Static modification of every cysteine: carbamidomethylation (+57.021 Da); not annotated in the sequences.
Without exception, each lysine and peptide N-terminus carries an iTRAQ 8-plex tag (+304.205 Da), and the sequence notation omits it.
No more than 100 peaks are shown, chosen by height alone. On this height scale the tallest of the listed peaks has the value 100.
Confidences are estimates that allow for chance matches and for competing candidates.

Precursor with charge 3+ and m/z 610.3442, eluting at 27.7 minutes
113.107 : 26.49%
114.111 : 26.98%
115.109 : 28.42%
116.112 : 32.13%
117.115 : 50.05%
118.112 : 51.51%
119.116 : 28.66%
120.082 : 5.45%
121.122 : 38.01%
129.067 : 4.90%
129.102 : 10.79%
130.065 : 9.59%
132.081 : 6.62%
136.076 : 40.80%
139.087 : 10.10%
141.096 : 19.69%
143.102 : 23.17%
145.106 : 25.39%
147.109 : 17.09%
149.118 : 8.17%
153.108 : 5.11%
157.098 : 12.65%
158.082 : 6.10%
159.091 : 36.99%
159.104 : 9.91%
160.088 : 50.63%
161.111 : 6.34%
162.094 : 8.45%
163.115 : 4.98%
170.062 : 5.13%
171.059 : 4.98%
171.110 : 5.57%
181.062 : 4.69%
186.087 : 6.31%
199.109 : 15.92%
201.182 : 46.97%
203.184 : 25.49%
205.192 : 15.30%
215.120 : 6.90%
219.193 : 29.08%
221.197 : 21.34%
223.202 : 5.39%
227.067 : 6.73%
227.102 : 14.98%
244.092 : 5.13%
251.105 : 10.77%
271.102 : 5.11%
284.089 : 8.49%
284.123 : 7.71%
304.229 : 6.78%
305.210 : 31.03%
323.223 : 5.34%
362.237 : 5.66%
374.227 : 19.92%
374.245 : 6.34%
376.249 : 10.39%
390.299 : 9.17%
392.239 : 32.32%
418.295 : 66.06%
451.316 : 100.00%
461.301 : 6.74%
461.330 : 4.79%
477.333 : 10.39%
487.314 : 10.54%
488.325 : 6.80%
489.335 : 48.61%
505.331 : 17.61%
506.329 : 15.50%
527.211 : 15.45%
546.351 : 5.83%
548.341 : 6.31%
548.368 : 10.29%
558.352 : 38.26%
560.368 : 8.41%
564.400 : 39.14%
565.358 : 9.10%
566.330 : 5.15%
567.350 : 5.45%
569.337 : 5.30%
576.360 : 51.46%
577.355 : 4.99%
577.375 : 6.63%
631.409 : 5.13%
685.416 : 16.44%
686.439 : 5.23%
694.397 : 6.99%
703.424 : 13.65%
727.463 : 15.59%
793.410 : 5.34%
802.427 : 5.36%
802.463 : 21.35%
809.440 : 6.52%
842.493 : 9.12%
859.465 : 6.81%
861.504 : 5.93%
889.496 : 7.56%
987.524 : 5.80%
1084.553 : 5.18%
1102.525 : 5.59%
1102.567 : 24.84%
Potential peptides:
1. IASPEGQDYLK [99%]
Molecular formula: C68[13C]14H133N19[15N]2O25
Monoisotopic mass: 1828.0192 Da
Measured neutral mass: 1828.011 Da
Peak labels: 113.107 reporter, 114.111 reporter, 115.109 reporter, 116.112 reporter, 117.115 reporter, 118.112 reporter, 119.116 reporter, 121.122 reporter, 136.076 immonium Y, 284.123 int PEG, 305.210 tag ion, 390.299 a1, 418.295 b1, 451.316 y1, 461.330 a2, 489.335 b2, 527.211 int PEGQD, 548.368 a3, 558.352 b3-H2O, 564.400 y2, 576.360 b3, 727.463 y3, 802.463 b5, 842.493 y4, 859.465 b6, 987.524 b7, 1084.553 b8-H2O, 1102.567 b8

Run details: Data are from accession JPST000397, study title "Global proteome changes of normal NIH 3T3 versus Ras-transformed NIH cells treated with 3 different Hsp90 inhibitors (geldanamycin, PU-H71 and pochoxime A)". Sample species: Mus musculus. Experimental condition: material: cultured fibroblast cells; time: 24 h treatment; medium: DMEM with 10% fetal bovine serum; mixed in run: normal NIH-3T3 and Ras-transformed NIH-3T3 cells treated with vehicle (DMSO), geldanamycin, PU-H71 or pochoxime A. The proteins were cleaved with trypsin. MS/MS acquired on TripleTOF 5600.